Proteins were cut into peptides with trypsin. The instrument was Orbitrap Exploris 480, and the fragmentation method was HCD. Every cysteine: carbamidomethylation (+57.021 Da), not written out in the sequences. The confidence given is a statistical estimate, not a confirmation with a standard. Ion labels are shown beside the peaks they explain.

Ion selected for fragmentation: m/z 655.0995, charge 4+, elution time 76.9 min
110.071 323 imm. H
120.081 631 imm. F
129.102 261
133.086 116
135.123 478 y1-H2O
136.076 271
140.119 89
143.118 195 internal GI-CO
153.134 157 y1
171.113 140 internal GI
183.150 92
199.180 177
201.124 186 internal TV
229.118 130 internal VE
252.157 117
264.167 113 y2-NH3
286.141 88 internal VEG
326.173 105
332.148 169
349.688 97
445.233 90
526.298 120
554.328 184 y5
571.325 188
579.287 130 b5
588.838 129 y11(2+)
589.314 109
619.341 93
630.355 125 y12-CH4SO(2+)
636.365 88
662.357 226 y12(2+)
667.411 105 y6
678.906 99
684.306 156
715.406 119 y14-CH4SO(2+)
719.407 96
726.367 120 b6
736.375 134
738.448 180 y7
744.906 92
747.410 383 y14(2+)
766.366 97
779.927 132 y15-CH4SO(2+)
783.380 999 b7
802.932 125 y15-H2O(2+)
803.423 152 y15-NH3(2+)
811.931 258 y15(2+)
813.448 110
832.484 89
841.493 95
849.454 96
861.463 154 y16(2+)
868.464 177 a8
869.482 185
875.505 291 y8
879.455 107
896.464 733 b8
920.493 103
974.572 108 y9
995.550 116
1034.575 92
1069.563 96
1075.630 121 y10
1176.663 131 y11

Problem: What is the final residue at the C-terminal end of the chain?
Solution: Residue: lysine (K).

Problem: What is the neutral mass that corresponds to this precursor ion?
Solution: 2616.369 Da = 4 × (m/z − 1.00728).

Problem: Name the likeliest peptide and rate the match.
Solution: VIHDNFGIVEGLM(ox)TTVHAITATQK(+6)
Certainty: confident, 99%

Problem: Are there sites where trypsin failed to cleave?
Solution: Missed cleavages: none.

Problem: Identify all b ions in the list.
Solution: b5, b6, b7 and b8.

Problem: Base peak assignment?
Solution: The peak at m/z 783.380 is b7: the first 7 residues (VIHDNFG), charge 1+.

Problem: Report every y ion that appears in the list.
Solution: y1, y5, y6, y7, y8, y9, y10, y11, y12, y14, y15 and y16.